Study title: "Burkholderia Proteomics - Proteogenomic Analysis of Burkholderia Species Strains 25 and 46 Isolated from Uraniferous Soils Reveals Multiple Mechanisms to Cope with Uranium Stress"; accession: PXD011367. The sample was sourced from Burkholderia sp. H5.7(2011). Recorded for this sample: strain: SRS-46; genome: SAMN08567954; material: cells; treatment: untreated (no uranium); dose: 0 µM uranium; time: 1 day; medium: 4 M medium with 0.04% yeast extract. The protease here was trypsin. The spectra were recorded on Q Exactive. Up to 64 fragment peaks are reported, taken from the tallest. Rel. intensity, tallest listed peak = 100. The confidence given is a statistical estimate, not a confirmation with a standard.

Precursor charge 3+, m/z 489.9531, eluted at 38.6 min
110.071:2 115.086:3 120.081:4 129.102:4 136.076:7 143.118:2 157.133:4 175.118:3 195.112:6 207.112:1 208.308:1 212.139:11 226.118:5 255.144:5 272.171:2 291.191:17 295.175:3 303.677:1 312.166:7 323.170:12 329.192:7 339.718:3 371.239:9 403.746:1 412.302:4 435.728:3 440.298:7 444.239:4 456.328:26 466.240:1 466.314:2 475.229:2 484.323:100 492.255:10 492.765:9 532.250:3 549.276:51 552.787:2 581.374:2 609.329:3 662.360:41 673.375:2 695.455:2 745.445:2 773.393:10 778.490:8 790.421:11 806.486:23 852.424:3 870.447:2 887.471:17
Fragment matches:
mz,ion
175.118,y1+
272.171,y2+
329.192,y3+
492.255,y4+
549.276,y5+
662.360,y6+
790.421,y7+
887.471,y8+
444.239,y8++
492.765,y9++
371.239,b3+
484.323,b4+
581.374,b5+
291.191,b5++
339.718,b6++
806.486,b7+
403.746,b7++
255.144,y2-NH3+
312.166,y3-NH3+
475.229,y4-NH3+
532.250,y5-NH3+
323.170,y6-NH3++
773.393,y7-NH3+
870.447,y8-NH3+
435.728,y8-NH3++
466.314,b4-H2O+
456.328,a4+
778.490,a7+
195.112,internal PP
226.118,internal PQ
136.076,Y immonium
Likeliest peptide: RLTIPPQLGYGPR
Assignment confidence: secure, 99%
Monoisotopic mass: 1466.8358 Da | Precursor mass error: +1.1 ppm | Bond coverage: 10 of 12 | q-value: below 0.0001 | Observed mass: 1466.837 Da | Stretches of unproven order: R1-T3